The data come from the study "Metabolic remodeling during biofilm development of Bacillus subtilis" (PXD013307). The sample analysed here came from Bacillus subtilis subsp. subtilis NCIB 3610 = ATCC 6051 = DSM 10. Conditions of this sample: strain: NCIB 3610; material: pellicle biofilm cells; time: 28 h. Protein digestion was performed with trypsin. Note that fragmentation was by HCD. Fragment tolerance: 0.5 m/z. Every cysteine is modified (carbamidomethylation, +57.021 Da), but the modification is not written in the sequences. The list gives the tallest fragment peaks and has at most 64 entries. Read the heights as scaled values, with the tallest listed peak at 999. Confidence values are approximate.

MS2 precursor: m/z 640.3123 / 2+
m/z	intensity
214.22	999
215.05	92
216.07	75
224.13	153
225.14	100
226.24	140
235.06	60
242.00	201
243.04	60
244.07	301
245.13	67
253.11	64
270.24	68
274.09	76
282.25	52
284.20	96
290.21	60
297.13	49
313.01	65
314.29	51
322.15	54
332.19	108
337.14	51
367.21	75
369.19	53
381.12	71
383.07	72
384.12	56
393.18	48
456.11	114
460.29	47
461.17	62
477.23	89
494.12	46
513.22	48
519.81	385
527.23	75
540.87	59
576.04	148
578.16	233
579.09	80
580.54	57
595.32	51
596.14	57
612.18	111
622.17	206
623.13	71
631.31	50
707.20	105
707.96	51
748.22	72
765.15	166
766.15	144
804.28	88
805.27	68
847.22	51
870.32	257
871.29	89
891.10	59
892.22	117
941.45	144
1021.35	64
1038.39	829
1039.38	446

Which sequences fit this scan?
QIPAYETNTDK (very strong, 99%)

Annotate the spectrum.
y4	477.23
y5	578.16
y6	707.20
y7	870.32
y8	941.45
y9	1038.39
y9++	519.81
b2	242.00
y2-H2O	244.07
y9-NH3	1021.35
b2-H2O	224.13
b3-NH3	322.15
b4-NH3	393.18
a2	214.22
precursor-H2O++	631.31
y5 iso1	579.09
y7 iso1	871.29
y9 iso1	1039.38